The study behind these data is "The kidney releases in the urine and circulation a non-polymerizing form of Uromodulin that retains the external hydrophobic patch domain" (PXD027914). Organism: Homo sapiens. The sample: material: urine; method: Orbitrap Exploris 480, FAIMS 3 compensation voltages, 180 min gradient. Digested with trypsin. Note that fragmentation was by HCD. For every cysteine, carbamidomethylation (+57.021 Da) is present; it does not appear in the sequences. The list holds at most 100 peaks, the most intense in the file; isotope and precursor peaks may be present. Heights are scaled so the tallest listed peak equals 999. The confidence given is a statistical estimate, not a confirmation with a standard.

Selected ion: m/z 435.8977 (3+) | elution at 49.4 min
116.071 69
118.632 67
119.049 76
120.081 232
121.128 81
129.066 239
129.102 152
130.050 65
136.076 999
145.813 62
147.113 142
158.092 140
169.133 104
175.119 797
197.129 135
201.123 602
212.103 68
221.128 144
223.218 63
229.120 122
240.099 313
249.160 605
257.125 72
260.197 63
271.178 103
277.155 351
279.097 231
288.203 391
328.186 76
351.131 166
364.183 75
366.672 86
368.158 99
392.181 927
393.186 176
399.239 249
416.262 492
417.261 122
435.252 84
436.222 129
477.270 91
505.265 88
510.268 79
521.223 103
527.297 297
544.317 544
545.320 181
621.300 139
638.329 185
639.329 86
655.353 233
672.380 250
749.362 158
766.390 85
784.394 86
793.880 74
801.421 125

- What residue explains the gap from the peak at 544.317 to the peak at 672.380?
  The spacing of 128.063 matches glutamine (Q), whose residue mass is 128.059.

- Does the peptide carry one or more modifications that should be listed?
  None to report.

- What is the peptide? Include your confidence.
  LYDIEQQQIR 99%

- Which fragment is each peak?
    136.076 immonium Y
  392.181 b3
  175.119 y1
  249.160 a2
  201.123 int DI-CO
  544.317 y4
  416.262 y3
  288.203 y2
  277.155 b2
  527.297 y4-NH3
  672.380 y5
  399.239 y3-NH3
  655.353 y5-NH3
  279.097 int YD
  545.320 y4 M+1
  393.186 b3 M+1
  158.092 y1-NH3
  801.421 y6
  229.120 int DI
  417.261 y3 M+1
  271.178 y2-NH3
  521.223 int YDIE
  477.270 a4
  505.265 b4
  784.394 y6-NH3
  364.183 a3
  257.125 int QQ

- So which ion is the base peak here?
  The ion at m/z 136.076 is immonium Y, corresponding to the immonium ion of tyrosine.

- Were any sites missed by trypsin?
  No, none.

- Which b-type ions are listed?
  b2, b3 and b4.